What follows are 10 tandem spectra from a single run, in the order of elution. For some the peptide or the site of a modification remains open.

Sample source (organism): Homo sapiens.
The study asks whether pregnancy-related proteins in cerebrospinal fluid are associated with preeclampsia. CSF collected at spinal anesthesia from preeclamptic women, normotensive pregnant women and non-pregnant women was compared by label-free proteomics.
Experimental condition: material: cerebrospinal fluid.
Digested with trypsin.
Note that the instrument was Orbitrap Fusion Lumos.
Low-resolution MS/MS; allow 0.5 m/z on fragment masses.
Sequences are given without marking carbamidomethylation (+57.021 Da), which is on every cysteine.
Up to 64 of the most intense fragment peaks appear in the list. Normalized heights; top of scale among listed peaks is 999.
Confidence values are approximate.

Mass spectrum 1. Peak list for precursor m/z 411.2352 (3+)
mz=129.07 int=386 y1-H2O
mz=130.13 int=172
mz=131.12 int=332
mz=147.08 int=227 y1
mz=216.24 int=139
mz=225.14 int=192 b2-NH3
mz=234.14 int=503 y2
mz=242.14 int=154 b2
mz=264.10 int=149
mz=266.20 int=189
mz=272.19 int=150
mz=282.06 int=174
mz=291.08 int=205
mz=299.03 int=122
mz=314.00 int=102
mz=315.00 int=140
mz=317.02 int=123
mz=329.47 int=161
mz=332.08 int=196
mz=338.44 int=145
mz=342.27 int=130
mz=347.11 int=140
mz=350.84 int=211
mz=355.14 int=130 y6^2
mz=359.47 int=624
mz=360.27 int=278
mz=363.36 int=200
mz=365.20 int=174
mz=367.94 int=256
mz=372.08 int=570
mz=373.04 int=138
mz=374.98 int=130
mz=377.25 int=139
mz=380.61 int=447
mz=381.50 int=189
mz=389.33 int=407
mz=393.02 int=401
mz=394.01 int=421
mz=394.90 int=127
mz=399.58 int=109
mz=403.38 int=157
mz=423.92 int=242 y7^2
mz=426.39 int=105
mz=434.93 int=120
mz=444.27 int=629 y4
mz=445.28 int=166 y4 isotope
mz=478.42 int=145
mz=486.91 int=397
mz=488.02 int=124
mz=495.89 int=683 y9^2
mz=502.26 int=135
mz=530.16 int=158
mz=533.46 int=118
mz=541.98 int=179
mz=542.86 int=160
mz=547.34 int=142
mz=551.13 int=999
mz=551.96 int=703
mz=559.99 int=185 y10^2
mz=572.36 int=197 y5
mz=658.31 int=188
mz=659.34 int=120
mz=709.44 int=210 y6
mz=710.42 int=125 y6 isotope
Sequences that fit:
  LQGSHHKPLSK - 0.99
PTMs: none | Molecular formula: C54H90N18O15 | Bonds covered: 8 of 10 | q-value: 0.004 | Organism: Homo sapiens | Measured neutral mass: 1230.684 Da

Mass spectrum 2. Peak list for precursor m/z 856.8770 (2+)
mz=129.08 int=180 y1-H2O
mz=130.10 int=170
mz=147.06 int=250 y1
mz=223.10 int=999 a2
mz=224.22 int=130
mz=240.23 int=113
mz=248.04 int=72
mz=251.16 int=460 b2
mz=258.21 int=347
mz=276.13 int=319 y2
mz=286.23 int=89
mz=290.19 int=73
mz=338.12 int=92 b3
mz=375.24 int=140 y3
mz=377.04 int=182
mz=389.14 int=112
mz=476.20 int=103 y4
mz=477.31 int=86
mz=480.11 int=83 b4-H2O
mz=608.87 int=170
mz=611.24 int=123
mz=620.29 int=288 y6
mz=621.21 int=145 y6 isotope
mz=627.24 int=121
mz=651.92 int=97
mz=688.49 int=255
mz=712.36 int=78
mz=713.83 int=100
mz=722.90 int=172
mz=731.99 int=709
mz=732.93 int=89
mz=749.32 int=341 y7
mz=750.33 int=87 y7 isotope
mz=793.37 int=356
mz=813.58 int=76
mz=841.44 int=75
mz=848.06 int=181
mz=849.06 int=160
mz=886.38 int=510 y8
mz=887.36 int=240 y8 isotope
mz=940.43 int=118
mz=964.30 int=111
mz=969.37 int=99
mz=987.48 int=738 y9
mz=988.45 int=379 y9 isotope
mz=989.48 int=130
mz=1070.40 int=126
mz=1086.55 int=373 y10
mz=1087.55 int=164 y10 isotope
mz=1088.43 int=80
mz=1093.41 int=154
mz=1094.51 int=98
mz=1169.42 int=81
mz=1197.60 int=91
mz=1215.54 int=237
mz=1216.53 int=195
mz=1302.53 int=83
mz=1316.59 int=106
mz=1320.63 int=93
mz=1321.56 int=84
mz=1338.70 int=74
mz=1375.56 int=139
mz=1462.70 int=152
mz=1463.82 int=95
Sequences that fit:
  SYSCQVTHEGSTVEK as its M+1 isotope - 0.90
PTMs: only the fixed ones | Molecular formula: C70H110N20O28S | Bonds covered: 11 of 14 | Measured neutral mass: 1711.739 Da (M+1 peak)

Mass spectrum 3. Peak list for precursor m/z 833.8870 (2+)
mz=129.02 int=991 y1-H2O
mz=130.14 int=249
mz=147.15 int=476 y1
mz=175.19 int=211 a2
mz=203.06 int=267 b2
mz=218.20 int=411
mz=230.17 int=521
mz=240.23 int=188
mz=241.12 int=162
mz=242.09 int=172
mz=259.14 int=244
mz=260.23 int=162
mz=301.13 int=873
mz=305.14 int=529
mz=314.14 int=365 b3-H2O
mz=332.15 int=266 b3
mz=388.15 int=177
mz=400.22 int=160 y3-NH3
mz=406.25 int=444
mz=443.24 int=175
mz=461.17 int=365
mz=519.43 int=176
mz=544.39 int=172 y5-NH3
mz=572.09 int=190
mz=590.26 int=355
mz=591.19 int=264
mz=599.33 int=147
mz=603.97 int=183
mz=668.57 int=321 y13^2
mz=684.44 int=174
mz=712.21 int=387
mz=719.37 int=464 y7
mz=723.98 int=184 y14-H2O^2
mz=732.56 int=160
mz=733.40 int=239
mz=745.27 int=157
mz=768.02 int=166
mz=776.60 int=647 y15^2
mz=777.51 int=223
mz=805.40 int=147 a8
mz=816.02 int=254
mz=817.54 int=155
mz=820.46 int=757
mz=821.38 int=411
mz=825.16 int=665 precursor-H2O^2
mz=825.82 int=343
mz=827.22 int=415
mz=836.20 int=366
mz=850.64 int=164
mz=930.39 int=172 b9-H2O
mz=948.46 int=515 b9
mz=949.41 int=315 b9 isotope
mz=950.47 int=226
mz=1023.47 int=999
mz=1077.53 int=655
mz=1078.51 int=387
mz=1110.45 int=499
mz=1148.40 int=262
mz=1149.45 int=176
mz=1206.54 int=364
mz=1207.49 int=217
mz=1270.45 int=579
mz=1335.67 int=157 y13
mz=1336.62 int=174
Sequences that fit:
  DSEGALYPDGTSGRNK - 0.90
PTMs: none | Molecular formula: C68H107N21O28 | Bonds covered: 5 of 15 | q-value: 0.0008 | Organism: Homo sapiens | Measured neutral mass: 1665.759 Da

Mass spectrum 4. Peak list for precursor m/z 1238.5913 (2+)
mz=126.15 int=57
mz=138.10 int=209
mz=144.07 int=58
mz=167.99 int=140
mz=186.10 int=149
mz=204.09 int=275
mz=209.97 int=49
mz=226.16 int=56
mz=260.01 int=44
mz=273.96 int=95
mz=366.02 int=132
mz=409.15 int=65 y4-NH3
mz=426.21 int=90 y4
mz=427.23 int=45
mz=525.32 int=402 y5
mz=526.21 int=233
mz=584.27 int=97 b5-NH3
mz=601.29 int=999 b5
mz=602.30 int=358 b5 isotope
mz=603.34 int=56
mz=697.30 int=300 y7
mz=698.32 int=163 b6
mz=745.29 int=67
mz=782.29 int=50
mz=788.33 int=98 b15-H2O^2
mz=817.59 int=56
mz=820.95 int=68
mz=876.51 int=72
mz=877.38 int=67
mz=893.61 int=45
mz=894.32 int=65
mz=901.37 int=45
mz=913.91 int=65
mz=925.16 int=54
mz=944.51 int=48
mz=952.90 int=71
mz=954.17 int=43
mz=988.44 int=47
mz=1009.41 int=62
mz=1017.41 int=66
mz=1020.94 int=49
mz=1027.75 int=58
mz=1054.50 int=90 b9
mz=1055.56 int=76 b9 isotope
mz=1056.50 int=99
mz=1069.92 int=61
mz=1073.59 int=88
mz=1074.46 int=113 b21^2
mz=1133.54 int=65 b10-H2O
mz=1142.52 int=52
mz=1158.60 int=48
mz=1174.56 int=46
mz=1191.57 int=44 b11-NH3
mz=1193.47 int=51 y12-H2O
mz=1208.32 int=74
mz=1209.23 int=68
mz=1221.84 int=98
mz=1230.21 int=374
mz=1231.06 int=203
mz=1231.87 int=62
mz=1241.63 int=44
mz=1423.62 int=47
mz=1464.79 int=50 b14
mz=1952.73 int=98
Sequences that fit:
  RESLDPVQEPGGQAEADGDVPGPR - 0.90
PTMs: none | Molecular formula: C102H162N32O40 | Bonds covered: 8 of 23 | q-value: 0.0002 | Organism: Homo sapiens | Measured neutral mass: 2475.168 Da

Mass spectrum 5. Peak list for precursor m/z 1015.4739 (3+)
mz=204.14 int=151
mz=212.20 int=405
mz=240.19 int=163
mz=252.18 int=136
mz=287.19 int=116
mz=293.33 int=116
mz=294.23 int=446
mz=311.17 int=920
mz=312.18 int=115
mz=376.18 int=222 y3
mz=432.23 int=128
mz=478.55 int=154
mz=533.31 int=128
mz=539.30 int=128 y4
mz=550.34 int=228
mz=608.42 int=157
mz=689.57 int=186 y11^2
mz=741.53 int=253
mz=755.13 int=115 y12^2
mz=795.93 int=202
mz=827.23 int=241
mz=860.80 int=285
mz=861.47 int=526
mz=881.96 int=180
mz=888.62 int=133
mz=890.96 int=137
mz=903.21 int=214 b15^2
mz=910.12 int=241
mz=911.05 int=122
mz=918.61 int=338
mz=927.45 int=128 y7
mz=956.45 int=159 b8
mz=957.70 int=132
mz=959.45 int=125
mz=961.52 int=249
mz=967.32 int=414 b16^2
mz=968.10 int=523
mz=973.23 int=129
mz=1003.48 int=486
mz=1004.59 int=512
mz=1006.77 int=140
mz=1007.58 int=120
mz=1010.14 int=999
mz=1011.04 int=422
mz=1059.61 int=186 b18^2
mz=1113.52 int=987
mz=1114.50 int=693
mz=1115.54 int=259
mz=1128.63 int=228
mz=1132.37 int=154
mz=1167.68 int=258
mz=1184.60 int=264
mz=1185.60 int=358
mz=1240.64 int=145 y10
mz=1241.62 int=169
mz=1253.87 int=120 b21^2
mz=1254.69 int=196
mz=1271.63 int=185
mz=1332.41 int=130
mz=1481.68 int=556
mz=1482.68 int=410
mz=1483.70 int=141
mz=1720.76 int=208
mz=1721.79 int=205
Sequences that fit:
  SRWQQGNVFSCSVMHEALHNHYTQK - 0.90
PTMs: only the fixed ones | Molecular formula: C131H194N42O39S2 | Bonds covered: 8 of 24 | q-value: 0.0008 | Measured neutral mass: 3043.400 Da

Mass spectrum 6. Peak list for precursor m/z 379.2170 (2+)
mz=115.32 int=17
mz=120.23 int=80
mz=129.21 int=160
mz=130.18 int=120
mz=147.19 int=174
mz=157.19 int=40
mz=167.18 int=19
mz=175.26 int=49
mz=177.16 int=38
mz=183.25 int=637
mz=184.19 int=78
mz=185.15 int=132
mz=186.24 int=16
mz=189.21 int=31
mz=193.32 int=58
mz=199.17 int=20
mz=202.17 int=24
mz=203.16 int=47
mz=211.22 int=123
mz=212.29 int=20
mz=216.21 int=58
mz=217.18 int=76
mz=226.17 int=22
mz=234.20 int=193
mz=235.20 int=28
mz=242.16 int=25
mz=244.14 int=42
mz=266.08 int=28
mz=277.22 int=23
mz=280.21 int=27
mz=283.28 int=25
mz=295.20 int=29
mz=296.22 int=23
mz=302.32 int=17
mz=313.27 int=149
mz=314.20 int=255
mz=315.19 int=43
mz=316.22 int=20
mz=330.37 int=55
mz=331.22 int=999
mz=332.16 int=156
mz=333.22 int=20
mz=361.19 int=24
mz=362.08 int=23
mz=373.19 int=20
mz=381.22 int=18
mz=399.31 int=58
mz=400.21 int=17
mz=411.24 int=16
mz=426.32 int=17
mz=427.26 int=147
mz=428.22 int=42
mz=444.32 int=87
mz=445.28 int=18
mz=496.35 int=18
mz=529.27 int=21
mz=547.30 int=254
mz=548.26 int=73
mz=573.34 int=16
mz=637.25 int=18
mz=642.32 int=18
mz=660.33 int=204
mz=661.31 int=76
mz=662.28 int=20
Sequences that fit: no confident match
Measured neutral mass: 756.419 Da

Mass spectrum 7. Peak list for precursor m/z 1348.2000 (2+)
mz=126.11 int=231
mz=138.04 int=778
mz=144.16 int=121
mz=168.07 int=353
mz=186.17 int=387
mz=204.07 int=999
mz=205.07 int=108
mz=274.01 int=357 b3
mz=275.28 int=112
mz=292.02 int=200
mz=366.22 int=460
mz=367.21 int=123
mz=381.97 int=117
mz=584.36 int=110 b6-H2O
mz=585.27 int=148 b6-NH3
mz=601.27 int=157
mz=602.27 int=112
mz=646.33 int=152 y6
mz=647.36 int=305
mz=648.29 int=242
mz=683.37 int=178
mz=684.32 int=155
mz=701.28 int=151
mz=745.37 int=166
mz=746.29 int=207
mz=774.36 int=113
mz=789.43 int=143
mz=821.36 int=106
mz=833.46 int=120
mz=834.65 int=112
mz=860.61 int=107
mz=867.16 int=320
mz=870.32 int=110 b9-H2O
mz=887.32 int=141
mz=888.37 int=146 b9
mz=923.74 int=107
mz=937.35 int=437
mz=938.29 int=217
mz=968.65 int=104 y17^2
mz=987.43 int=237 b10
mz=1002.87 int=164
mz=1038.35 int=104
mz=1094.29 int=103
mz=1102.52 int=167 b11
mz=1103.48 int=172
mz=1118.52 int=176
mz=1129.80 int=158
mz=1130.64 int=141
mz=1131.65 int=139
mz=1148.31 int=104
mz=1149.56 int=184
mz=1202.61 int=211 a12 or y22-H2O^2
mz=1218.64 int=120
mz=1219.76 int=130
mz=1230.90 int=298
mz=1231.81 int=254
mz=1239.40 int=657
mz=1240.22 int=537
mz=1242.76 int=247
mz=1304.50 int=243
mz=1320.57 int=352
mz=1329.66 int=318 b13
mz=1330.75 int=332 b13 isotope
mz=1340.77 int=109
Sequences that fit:
  ATTKLSSAQVDQVEVEYVTMASLPK - 0.90
PTMs: none | Molecular formula: C117H195N29O41S | Bonds covered: 7 of 24 | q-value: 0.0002 | Organism: Homo sapiens | Measured neutral mass: 2694.385 Da

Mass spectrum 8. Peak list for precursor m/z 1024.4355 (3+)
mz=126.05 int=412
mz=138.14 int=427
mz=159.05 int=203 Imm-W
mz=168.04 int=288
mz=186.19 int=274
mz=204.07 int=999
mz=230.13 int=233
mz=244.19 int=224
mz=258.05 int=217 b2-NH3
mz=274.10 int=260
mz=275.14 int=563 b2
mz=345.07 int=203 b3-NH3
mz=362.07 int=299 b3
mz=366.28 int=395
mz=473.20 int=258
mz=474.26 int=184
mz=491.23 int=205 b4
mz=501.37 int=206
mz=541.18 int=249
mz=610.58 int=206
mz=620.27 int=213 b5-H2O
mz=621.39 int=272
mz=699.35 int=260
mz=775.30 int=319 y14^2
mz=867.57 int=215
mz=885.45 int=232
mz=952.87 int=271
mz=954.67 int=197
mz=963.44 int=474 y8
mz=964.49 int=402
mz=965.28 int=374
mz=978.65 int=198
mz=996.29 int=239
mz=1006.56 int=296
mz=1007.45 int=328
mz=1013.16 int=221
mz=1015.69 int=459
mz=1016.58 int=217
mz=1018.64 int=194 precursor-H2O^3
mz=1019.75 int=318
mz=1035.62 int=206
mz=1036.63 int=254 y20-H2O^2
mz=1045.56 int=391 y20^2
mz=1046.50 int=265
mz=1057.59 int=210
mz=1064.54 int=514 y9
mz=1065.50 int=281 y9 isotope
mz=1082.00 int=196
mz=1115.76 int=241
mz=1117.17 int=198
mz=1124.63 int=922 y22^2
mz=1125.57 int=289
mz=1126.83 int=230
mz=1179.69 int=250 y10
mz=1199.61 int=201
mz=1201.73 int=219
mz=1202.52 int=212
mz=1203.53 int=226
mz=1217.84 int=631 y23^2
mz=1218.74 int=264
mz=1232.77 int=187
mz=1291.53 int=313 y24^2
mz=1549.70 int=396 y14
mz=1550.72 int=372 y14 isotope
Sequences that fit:
  CNSEFWSATSGSHAPASDDTPEFCAALR - 0.90
PTMs: only the fixed ones | Molecular formula: C129H187N37O47S2 | Bonds covered: 10 of 27 | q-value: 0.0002 | Organism: Homo sapiens | Measured neutral mass: 3070.285 Da

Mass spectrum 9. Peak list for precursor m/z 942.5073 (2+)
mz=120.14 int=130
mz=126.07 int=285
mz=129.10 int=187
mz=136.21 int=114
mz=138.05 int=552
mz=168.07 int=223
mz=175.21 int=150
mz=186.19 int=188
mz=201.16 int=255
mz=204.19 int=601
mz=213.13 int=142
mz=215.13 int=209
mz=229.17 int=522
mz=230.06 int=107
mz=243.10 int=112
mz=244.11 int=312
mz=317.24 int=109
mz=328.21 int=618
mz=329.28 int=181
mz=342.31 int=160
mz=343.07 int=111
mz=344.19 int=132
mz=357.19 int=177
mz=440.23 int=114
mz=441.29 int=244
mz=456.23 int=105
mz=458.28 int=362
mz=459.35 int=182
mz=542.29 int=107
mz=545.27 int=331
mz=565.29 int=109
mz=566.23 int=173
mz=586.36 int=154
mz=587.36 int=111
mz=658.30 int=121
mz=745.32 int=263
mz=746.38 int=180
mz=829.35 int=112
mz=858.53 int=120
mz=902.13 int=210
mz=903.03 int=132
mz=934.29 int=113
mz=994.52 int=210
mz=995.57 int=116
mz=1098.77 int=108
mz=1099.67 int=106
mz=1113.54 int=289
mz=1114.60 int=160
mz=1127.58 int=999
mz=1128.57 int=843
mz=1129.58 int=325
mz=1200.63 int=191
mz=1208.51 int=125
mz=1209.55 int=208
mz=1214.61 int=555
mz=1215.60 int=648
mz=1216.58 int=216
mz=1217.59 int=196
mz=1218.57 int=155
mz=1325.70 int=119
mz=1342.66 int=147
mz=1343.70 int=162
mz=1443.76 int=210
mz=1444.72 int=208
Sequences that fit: no peptide assigned
Measured neutral mass: 1883.000 Da

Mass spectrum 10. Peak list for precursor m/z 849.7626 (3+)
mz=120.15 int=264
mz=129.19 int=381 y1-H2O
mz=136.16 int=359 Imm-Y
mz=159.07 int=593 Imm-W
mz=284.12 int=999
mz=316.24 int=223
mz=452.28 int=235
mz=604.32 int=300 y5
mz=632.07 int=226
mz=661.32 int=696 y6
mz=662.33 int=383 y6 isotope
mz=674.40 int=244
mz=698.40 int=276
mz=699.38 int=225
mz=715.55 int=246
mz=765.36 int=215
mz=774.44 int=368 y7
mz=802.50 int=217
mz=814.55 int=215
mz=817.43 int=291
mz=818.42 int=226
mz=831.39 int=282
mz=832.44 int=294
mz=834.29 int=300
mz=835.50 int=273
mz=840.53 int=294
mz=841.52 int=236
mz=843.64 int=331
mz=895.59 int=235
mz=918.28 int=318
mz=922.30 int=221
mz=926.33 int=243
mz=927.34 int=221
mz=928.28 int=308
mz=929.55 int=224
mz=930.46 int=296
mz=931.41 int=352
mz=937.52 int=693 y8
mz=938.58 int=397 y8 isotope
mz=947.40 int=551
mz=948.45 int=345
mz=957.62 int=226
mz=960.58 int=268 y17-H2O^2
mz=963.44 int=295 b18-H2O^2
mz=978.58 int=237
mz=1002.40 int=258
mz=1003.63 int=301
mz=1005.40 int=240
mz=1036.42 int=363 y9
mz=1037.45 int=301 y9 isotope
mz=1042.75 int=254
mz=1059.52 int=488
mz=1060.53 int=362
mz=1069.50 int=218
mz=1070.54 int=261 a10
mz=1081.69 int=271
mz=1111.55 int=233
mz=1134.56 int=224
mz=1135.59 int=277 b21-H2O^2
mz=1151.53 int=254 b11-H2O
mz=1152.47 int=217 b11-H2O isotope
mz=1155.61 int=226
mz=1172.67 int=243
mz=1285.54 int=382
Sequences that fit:
  QTGPILGNMWAIDNVYIGPSCLK - 0.90
PTMs: only the fixed ones | Molecular formula: C114H179N29O33S2 | Bonds covered: 5 of 22 | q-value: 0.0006 | Organism: Homo sapiens | Measured neutral mass: 2546.266 Da